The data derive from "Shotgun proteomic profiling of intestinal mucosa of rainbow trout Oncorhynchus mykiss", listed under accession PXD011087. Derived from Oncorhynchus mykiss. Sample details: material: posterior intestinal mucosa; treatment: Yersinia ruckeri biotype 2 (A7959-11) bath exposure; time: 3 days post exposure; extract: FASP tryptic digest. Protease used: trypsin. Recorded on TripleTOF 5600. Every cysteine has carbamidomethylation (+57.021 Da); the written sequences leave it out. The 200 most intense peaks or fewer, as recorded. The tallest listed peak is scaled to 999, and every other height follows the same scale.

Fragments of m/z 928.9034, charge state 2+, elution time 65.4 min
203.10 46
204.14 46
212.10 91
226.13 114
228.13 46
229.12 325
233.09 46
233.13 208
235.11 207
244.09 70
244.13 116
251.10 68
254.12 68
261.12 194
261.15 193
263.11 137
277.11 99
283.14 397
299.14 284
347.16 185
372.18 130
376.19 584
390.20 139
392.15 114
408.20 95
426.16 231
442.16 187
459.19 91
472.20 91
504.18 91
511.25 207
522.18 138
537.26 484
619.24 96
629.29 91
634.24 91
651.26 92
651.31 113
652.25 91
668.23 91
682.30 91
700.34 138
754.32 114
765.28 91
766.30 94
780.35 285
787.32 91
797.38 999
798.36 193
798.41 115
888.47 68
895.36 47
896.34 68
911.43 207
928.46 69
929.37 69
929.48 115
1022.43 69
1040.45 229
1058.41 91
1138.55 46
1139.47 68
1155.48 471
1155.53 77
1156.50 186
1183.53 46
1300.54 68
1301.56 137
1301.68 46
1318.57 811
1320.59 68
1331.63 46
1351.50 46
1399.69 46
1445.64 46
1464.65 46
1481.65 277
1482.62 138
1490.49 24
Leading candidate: IDFYYDENPYFENK
Confidence: 0.99
Mods: none
Intensity explained: 49%
Organism: Oncorhynchus mykiss
Precursor neutral mass: 1855.792 Da
Interpreted peaks:
212.10	NP internal
229.12	b2
244.13	y2-NH3
372.18	y3-H2O
376.19	b3
390.20	y3
442.16	YYD internal
522.18	YDEN internal
537.26	y4
651.26	y10-NH3++
700.34	y5
780.35	y6-NH3
797.38	y6
911.43	y7
1040.45	y8
1139.47	b9-H2O
1155.48	y9
1300.54	y10-H2O
1301.56	y10-NH3
1318.57	y10
1481.65	y11